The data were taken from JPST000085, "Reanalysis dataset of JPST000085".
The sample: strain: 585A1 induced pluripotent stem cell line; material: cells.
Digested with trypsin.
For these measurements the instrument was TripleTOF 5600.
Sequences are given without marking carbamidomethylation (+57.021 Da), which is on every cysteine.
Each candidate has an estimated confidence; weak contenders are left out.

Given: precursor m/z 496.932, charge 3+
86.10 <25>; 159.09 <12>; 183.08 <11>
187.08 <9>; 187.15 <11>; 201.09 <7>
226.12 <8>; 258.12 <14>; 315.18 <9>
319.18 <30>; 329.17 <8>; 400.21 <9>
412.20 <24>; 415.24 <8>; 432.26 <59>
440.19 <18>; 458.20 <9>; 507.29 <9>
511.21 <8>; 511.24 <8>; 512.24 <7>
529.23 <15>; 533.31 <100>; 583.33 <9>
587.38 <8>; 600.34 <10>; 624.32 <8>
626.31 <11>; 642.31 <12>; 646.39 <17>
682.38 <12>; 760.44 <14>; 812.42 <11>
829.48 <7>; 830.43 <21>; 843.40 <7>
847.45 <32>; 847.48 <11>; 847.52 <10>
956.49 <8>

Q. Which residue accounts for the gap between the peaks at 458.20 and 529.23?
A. The interval measures 71.03 and matches alanine (A), residue mass 71.04.

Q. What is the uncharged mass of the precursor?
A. Evaluating 3 × (m/z − 1.00728) gives 1487.774 Da.

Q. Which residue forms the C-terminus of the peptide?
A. Arginine, written R.

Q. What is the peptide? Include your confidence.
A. EAAWAISNLTISGR
ID confidence: high, 99%

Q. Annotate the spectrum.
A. 432.26 [y_4] | 533.31 [y_5] | 646.39 [y_6] | 760.44 [y_7] | 847.45 [y_8] | 458.20 [b_4] | 529.23 [b_5] | 642.31 [b_6] | 843.40 [b_8] | 956.49 [b_9] | 830.43 [y_8-NH3] | 507.29 [y_10-H2O++] | 600.34 [y_11-H2O++] | 183.08 [b_2-H2O] | 440.19 [b_4-H2O] | 624.32 [b_6-H2O] | 258.12 [internal AW] | 86.10 [immonium L/I] | 159.09 [immonium W]